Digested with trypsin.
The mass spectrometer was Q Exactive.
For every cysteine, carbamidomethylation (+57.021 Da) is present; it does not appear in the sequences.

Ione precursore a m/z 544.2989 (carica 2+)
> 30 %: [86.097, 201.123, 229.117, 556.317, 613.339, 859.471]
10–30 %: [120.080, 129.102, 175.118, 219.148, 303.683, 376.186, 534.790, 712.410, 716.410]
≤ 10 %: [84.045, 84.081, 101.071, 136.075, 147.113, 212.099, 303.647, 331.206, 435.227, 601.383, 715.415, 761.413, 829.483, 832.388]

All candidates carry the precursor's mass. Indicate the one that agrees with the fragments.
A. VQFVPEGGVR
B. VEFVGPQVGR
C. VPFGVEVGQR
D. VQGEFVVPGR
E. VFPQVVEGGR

The answer is B.

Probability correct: 99%
Ion assignments: y1 = 175.118, y3 = 331.206, y5 = 556.317, y6 = 613.339, y7 = 712.410, y8 = 859.471, b2 = 229.117, b3 = 376.186, a2 = 201.123, E-H2O immonium = 84.045, Q immonium = 101.071, F immonium = 120.080